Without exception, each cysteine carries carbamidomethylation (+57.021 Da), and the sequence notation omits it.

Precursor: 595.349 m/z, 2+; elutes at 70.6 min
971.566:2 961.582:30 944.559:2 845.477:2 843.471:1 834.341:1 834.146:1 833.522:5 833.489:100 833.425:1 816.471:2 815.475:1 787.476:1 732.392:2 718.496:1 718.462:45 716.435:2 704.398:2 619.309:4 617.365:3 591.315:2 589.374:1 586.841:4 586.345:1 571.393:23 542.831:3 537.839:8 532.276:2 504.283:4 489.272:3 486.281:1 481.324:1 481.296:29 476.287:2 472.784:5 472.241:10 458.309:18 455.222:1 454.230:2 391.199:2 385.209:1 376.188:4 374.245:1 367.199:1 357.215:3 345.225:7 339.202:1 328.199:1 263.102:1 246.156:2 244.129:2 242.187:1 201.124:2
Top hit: DIKDFLLVAR (prob. 99%)
Modifications: none; Calculated mass: 1188.6867 Da; Explained intensity: 88%; Cleavages seen: 8 of 9; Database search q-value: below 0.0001; Neutral mass: 1188.683 Da; Order not shown by the fragments: A9-R10
What each peak is: a2 = 201.124 | int. IK = 242.187 | int. KD = 244.129 | y2 = 246.156 | int. DF = 263.102 | y3-NH3 = 328.199 | b3-H2O = 339.202 | y3 = 345.225 | b3 = 357.215 | int. FLL = 374.245 | int. DFL = 376.188 | int. KDF = 391.199 | b4-H2O = 454.230 | y4 = 458.309 | b4 = 472.241 | y8^2 = 481.296 | int. DFLL = 489.272 | int. IKDF = 504.283 | y9^2 = 537.839 | y5 = 571.393 | prec-H2O^2 = 586.345 | prec-NH3^2 = 586.841 | a5 = 591.315 | b5 = 619.309 | a6 = 704.398 | y6 = 718.462 | b6 = 732.392 | y7-H2O = 815.475 | y7 = 833.489 | b7 = 845.477 | y8 = 961.582

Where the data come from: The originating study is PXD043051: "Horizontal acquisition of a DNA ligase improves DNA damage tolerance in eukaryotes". In terms of species, the sample is from Adineta vaga. Experimental condition: material: whole animal soluble protein extract. Proteins were subjected to digestion with trypsin. Spectrometer: timsTOF Pro.